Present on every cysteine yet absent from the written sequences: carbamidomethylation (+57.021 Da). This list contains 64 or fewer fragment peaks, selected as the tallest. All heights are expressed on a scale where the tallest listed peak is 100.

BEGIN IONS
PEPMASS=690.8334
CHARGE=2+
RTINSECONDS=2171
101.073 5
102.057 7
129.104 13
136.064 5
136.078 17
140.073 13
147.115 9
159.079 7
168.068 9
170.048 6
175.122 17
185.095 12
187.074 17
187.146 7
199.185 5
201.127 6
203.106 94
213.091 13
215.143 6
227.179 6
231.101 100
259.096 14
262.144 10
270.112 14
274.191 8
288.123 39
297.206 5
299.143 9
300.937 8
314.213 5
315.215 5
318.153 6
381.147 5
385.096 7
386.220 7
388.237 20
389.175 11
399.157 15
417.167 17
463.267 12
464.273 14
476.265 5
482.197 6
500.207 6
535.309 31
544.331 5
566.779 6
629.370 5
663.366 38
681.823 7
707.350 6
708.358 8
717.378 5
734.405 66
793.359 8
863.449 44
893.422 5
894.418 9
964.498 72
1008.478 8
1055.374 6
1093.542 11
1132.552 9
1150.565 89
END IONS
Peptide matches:
1) TEGETEAQFNVR | confident, 99%
Modifications: none
Formula: C57H89N17O23
Calculated mass: 1379.6317 Da
Precursor error: +14.9 ppm
Matched intensity: 72%
Cleavages seen: 10 of 11
Organism: Brochothrix thermosphacta
Observed mass: 1379.652 Da
Stretches of unproven order: T1-E2
Peak annotations:
  101.073 imm Q
  102.057 imm E
  159.079 internal-EG-CO
  175.122 y1
  187.074 internal-EG
  203.106 a2
  213.091 b2-H2O
  231.101 b2
  270.112 b3-H2O
  274.191 y2
  288.123 b3
  388.237 y3
  389.175 a4
  399.157 b4-H2O
  417.167 b4
  500.207 b5-H2O
  535.309 y4
  566.779 y10-H2O^2+
  663.366 y5
  681.823 prec-H2O^2+
  717.378 y6-NH3
  734.405 y6
  863.449 y7
  964.498 y8
  1093.542 y9
  1132.552 y10-H2O
  1150.565 y10

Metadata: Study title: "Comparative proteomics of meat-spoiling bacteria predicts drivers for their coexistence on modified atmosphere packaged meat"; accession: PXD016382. Recorded for this sample: material: bacterial cells; medium: meat simulation medium; time: exponential growth phase. Digestion protease: trypsin. Acquired on Q Exactive HF-X with HCD.